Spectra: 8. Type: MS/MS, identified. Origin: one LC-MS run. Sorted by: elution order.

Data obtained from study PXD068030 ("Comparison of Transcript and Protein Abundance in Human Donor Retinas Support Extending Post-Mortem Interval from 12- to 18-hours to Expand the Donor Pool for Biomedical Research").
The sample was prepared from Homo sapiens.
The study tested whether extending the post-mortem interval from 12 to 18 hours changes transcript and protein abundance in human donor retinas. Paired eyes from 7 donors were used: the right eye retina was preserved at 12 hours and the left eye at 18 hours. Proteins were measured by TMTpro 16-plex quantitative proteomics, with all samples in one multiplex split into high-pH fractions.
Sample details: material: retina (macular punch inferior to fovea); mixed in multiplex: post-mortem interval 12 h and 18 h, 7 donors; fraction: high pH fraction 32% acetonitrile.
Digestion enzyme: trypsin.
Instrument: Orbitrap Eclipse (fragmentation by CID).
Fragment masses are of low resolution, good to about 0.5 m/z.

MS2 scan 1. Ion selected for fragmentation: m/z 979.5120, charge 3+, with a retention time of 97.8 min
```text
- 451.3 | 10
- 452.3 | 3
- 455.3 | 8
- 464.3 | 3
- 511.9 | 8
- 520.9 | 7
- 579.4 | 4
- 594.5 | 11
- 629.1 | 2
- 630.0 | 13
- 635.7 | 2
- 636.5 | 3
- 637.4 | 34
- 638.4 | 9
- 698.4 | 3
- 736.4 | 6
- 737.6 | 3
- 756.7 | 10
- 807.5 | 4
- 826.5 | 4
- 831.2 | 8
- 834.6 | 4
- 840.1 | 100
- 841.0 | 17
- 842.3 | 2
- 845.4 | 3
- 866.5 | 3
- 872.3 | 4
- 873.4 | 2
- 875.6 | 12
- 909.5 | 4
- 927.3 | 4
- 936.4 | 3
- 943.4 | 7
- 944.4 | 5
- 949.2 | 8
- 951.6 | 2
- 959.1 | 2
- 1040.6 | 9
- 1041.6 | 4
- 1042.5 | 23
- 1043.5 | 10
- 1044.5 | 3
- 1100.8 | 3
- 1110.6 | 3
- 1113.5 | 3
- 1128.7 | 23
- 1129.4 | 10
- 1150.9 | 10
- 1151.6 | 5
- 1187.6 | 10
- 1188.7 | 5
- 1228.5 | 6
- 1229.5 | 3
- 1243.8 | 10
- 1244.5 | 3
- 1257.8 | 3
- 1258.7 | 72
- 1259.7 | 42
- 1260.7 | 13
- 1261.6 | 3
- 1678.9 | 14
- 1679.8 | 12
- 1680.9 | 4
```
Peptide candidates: {"[TMTpro]-FM[Oxidation]VQTIFAPPNTSDMEAVWK[TMTpro]": 0.99}
Fragment matches:
mz,ion
451.3,y(1)
452.3,b(1)
594.5,b(7)^2
630.0,b(8)^2
637.4,y(2)
638.4,y(2) 13C
698.4,b(3)
736.4,y(3)
737.6,y(3) 13C
807.5,y(4)
826.5,b(4)
834.6,b(12)^2
840.1,y(12)^2
866.5,y(13)-H2O^2
875.6,y(13)^2
909.5,b(5)-H2O
949.2,y(14)^2
1040.6,b(6)
1041.6,b(6) 13C
1150.9,b(18)^2
1187.6,b(7)
1188.7,b(7) 13C
1243.8,b(19)^2
1258.7,b(8)
1259.7,b(8) 13C
1678.9,y(12)
1679.8,y(12) 13C

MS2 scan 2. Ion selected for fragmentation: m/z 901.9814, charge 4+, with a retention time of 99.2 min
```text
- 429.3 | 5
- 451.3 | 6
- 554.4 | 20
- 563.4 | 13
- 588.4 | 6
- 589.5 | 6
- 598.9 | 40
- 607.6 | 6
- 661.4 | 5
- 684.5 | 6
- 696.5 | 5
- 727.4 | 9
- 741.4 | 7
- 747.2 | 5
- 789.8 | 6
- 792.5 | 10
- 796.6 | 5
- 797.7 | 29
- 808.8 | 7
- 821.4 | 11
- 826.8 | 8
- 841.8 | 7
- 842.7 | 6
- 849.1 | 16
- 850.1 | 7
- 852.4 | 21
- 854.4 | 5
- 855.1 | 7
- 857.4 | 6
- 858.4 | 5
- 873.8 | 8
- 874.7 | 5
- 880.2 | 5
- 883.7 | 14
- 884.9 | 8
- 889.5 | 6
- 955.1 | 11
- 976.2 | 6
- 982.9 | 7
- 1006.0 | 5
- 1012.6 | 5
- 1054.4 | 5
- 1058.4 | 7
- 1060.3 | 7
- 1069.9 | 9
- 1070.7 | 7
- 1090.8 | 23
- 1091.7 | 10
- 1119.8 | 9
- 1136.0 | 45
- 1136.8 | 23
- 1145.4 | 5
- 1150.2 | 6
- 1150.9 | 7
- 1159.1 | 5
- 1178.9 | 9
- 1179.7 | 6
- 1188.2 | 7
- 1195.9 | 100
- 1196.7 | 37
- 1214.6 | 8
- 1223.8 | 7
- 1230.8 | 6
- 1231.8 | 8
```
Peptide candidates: {"[TMTpro]-VADALTNAVAHVDDMPNALSALSDLHAHK[TMTpro]": 0.90}
Fragment matches:
mz,ion
451.3,y(1)
588.4,y(2)
661.4,b(4)
792.5,y(19)^3
796.6,y(4)
849.1,b(14)^2
889.5,y(14)^2
955.1,y(15)^2
1012.6,y(16)^2
1069.9,y(17)^2
1119.8,y(18)^2
1188.2,y(19)^2
1214.6,y(20)-H2O^2
1223.8,y(20)^2
1230.8,b(10)

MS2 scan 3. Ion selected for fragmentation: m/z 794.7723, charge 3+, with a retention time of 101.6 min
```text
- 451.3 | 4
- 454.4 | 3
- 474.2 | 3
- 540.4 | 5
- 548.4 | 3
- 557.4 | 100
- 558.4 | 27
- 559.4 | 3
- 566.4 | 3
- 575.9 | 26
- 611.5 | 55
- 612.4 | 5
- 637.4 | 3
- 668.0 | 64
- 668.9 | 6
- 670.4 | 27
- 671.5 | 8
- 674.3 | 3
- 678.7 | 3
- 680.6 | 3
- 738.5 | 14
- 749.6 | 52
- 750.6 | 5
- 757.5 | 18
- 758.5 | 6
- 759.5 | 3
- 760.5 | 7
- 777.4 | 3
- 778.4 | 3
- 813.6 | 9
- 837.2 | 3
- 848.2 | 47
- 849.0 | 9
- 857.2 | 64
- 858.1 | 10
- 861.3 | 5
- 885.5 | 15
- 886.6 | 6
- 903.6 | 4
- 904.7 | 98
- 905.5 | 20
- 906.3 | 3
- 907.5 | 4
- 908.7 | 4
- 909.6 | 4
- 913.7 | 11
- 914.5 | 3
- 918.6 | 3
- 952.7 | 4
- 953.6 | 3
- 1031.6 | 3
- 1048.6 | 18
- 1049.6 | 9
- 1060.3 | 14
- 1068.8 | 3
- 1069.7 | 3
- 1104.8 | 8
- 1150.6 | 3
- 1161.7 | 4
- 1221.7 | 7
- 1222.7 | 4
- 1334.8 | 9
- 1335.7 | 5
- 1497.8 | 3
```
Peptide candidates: {"[TMTpro]-LNDLFGDAALYQSLPTLAR": 0.99}
Fragment matches:
mz,ion
557.4,y(5)
558.4,y(5) 13C
575.9,b(8)^2
611.5,b(9)^2
668.0,b(10)^2
670.4,y(6)
671.5,y(6) 13C
738.5,y(14)^2
749.6,b(11)^2
757.5,y(7)
758.5,y(7) 13C
760.5,b(4)
813.6,b(12)^2
848.2,b(13)-H2O^2
857.2,b(13)^2
885.5,y(8)
886.6,y(8) 13C
904.7,b(14)-H2O^2
907.5,b(5)
913.7,b(14)^2
1031.6,y(9)-NH3
1048.6,y(9)
1049.6,y(9) 13C
1060.3,b(17)-H2O^2
1150.6,b(8)
1161.7,y(10)
1221.7,b(9)
1222.7,b(9) 13C
1334.8,b(10)
1335.7,b(10) 13C
1497.8,b(11)

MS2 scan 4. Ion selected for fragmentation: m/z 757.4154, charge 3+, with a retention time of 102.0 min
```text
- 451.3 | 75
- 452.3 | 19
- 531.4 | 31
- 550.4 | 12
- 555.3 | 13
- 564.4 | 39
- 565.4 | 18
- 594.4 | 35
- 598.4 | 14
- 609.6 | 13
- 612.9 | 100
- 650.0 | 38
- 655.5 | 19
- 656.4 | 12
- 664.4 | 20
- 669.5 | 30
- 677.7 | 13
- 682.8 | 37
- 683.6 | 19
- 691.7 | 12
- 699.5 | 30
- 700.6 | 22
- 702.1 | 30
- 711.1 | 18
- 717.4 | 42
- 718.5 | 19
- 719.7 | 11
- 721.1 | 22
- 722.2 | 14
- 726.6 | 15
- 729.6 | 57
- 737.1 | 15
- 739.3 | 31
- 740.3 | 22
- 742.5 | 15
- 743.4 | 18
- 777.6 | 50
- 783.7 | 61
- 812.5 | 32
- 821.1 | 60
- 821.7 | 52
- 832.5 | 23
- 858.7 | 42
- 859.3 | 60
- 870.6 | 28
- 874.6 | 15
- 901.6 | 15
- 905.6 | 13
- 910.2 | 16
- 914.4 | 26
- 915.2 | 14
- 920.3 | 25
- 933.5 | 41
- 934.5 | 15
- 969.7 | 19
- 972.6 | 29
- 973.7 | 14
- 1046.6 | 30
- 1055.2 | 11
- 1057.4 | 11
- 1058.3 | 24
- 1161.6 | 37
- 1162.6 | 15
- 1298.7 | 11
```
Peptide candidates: {"[TMTpro]-ILPALC[Carbamidomethyl]HDITDWVVGTR": 0.99}
Fragment matches:
mz,ion
531.4,b(2) or y(5)
555.3,b(7)^2
612.9,b(8)^2
650.0,y(11)^2
669.5,b(9)^2
699.5,b(4)
711.1,b(10)-H2O^2
717.4,y(6)
718.5,y(6) 13C
777.6,b(11)^2
812.5,b(5)
821.7,y(14)^2
832.5,y(7)
870.6,b(12)^2 or y(15)^2
920.3,b(13)^2
933.5,y(8)
934.5,y(8) 13C
969.7,b(14)^2
972.6,b(6)
973.7,b(6) 13C
1046.6,y(9)
1161.6,y(10)
1162.6,y(10) 13C
1298.7,y(11)

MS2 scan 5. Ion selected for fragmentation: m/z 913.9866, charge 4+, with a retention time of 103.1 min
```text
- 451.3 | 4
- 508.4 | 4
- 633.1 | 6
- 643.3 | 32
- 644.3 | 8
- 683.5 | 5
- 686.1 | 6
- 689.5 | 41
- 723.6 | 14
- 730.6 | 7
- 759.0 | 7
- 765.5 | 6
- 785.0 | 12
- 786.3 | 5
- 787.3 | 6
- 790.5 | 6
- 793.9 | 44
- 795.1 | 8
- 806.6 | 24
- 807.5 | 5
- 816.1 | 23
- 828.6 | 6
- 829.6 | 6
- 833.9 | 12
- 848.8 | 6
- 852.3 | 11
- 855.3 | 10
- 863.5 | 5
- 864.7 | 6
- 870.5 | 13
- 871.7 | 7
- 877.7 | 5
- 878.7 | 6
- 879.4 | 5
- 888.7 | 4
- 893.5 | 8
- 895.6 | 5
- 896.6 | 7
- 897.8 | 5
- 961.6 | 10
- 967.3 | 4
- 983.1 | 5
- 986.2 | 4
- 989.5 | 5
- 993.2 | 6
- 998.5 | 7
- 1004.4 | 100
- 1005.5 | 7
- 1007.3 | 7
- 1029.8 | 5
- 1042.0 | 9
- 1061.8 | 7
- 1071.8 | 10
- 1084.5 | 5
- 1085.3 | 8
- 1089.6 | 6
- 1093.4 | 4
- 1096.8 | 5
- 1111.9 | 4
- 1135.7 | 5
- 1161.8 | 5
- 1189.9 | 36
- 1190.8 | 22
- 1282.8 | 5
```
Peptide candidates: {"[TMTpro]-SPK[TMTpro]DDLLPDLNPVEQFFQGNFPGSVQR": 0.90}
Fragment matches:
mz,ion
643.3,y(6)
644.3,y(6) 13C
689.5,b(7)^2
790.5,y(7)
852.3,b(10)^2
870.5,y(15)^2
893.5,a(3)
961.6,y(9)
1007.3,b(13)^2
1071.8,b(14)^2
1089.6,y(10)
1135.7,b(15)^2
1282.8,b(17)^2

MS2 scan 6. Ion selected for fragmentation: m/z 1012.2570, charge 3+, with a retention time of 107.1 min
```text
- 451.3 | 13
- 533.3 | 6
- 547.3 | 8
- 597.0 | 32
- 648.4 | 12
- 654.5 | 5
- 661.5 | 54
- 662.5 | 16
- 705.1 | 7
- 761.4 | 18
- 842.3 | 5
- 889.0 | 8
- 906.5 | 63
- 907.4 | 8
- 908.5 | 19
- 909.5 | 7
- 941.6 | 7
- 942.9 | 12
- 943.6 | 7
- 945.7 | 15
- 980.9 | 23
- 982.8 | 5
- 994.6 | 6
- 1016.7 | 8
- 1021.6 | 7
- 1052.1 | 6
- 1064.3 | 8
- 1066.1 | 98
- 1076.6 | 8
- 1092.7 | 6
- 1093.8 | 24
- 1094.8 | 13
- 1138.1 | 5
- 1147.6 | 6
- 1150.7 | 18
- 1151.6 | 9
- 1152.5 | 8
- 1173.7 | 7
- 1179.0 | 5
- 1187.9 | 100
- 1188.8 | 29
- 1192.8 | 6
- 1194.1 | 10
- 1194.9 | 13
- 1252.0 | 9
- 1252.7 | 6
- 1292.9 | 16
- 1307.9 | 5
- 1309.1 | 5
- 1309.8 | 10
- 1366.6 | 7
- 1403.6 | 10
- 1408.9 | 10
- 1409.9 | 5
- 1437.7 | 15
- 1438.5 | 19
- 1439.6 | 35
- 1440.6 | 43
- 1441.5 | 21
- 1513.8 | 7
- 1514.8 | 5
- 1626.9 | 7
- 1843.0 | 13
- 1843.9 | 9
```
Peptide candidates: {"[TMTpro]-LDDLFLESFEITDVK[TMTpro]PLK[TMTpro]": 0.99}
Fragment matches:
mz,ion
451.3,y(1)
533.3,b(2)
547.3,y(2)-NH3 or y(4)^2
597.0,y(5)^2
648.4,b(3)
654.5,y(6)^2
661.5,y(3)
662.5,y(3) 13C
705.1,y(7)^2
761.4,b(4)
908.5,b(5)
909.5,b(5) 13C
942.9,y(11)^2
1021.6,b(6)
1064.3,y(13)^2
1093.8,y(4)
1094.8,y(4) 13C
1138.1,y(14)^2
1150.7,b(7)
1151.6,b(7) 13C
1187.9,b(15)^2
1192.8,y(5)
1194.1,y(15)^2
1252.0,y(16)^2
1292.9,b(17)^2
1307.9,y(6)
1408.9,y(7)
1409.9,y(7) 13C
1513.8,b(10)
1514.8,b(10) 13C
1626.9,b(11)
1843.0,b(13)
1843.9,b(13) 13C

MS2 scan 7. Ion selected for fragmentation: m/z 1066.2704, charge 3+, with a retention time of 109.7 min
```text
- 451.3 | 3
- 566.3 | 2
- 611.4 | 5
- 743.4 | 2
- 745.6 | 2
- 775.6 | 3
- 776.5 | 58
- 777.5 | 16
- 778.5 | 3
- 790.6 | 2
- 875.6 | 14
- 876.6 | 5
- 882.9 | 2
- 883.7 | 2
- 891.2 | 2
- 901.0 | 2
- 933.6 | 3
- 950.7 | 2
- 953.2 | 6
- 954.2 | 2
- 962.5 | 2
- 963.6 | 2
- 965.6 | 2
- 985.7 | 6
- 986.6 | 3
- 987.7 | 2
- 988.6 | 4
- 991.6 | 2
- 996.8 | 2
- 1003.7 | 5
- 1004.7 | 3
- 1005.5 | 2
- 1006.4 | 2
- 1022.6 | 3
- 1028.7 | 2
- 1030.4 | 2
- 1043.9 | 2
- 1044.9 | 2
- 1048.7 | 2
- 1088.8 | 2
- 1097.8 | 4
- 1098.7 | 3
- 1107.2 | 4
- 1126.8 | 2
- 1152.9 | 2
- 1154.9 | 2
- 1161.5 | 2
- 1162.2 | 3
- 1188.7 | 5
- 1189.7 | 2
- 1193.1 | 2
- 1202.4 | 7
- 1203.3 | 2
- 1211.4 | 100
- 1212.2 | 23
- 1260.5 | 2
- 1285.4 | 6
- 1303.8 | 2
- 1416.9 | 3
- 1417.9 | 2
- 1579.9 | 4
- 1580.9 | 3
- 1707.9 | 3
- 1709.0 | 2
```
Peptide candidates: {"[TMTpro]-LSLEQLSLDLYQGTGSLAQVPLDK[TMTpro]": 0.90}
Fragment matches:
mz,ion
451.3,y(1)
776.5,y(4)
777.5,y(4) 13C
875.6,y(5) or b(5)
933.6,b(14)^2
953.2,b(15)-H2O^2
985.7,y(6)-H2O
988.6,b(6)
1003.7,y(6)
1004.7,y(6) 13C
1097.8,b(18)^2
1188.7,b(8)
1189.7,b(8) 13C
1211.4,b(20)^2
1303.8,b(9)
1416.9,b(10)
1417.9,b(10) 13C
1579.9,b(11)
1580.9,b(11) 13C
1707.9,b(12)
1709.0,b(12) 13C

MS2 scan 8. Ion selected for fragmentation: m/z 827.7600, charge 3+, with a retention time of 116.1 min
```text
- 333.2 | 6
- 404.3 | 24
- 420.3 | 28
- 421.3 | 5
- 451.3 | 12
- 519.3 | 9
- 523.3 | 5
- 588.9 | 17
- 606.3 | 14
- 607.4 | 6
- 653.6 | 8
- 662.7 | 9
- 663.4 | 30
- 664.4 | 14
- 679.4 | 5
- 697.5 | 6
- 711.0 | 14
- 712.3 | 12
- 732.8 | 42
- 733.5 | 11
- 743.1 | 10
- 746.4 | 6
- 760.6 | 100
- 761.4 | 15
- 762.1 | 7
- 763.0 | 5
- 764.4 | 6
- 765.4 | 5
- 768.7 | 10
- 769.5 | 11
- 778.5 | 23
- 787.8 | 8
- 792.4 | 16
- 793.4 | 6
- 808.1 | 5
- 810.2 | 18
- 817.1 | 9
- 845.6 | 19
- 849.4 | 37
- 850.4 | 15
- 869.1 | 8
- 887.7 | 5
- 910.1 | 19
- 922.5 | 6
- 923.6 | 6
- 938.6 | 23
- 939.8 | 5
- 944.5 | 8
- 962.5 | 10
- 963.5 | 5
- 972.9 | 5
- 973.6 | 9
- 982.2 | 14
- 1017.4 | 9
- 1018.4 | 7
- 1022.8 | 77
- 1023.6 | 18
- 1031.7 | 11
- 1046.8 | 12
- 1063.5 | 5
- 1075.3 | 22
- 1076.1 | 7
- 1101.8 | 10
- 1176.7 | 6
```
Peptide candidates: {"[TMTpro]-VPC[Carbamidomethyl]LASMIEDVLGEGSVSASR": 0.99}
Fragment matches:
mz,ion
333.2,y(3)
404.3,b(1)
420.3,y(4)
421.3,y(4) 13C
519.3,y(5)
588.9,y(12)^2
606.3,y(6)
607.4,y(6) 13C
653.6,y(13)^2
663.4,y(7)
664.4,y(7) 13C
711.0,b(10)^2
746.4,a(4)
760.6,b(11)^2
792.4,y(8)
793.4,y(8) 13C
808.1,b(12)-H2O^2
817.1,b(12)^2
849.4,y(9)
850.4,y(9) 13C
910.1,b(14)^2
938.6,b(15)^2
944.5,y(10)-H2O
962.5,y(10)
963.5,y(10) 13C
982.2,b(16)^2 or y(19)-H2O^2
1022.8,b(17)-H2O^2
1031.7,b(17)^2
1063.5,b(7)
1075.3,b(18)^2
1101.8,b(19)-H2O^2